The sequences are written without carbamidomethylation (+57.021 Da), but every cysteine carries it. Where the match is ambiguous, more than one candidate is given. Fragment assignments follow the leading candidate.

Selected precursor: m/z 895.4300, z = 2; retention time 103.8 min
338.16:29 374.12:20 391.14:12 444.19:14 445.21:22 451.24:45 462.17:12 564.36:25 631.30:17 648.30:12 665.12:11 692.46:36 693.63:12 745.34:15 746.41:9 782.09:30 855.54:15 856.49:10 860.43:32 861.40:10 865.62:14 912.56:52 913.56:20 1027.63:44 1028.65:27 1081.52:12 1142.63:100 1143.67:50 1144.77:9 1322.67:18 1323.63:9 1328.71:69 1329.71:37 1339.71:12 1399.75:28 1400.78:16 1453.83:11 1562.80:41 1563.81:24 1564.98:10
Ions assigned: 338.16 is y2 +YR; 451.24 is y3 +I; 564.36 is y4 +I; 692.46 is y5 +Q; 855.54 is y6 +Y; 912.56 is y7 +G; 1027.63 is y8 +D; 1142.63 is y9 +D; 1328.71 is y10 +W; 665.12 is y10++; 1399.75 is y11 +A; 1562.80 is y12 +Y; 782.09 is y12++; 391.14 is b3 +QVY; 462.17 is b4 +A; 648.30 is b5 +W; 1339.71 is b11; 374.12 is b3-NH3; 444.19 is b4-H2O; 445.21 is b4-NH3; 631.30 is b5-NH3; 745.34 is b6-H2O; 860.43 is b7-H2O; 1081.52 is b9-NH3; 1322.67 is b11-NH3; 693.63 is y5 isotope; 856.49 is y6 isotope; 913.56 is y7 isotope; 1028.65 is y8 isotope; 1143.67 is y9 isotope; 1323.63 is b11-NH3 isotope; 1329.71 is y10 isotope; 1400.78 is y11 isotope; 1563.81 is y12 isotope
Best match: QVYAWDDGYQIIYR
Match probability: 0.99
PTMs: none
Protein's organism: Gallus gallus
Measured neutral mass: 1788.845 Da
Residues the ladder does not order: Q1-V2, Y13-R14

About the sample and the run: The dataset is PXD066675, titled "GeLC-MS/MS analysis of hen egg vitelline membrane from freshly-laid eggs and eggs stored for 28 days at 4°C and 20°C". Sample: Gallus gallus. Enzyme: trypsin. Measurements were performed with LTQ Orbitrap Velos as the instrument. Expect fragment mass errors of up to 0.5 m/z.